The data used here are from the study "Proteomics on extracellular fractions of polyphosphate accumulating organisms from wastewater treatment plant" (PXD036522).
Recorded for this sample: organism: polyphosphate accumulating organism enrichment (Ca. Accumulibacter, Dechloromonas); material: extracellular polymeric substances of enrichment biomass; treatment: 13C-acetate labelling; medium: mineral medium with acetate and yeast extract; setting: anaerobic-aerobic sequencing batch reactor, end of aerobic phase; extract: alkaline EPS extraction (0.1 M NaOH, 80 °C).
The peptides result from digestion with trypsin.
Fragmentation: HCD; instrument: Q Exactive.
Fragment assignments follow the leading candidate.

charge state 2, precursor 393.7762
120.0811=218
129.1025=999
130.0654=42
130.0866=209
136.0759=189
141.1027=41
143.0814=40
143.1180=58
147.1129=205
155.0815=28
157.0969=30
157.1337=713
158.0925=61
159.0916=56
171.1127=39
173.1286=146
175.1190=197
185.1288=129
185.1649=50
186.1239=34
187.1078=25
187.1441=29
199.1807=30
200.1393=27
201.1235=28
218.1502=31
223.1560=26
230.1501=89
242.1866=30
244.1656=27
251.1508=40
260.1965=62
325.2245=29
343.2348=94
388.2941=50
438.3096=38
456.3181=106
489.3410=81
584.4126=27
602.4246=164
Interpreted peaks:
* 147.11 = y1
* 260.20 = y2
* 388.29 = y3
* 489.34 = y4
* 602.42 = y5
* 185.13 = b2
* 129.10 = y1-H2O
* 130.09 = y1-NH3
* 242.19 = y2-H2O
* 584.41 = y5-H2O
* 157.13 = a2
* 325.22 = int. LTK-H2O
* 343.23 = int. LTK
* 456.32 = int. ILTK
Suggested sequence: AILTKIK (firm)
Mods: none | Elemental formula: C37H71N9O9 | Calculated mass: 785.5375 Da | Mass error: +0.5 ppm | Backbone bonds with an ion: 5 of 6 | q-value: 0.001 | Neutral mass: 785.538 Da | Order taken from the database: A1-I2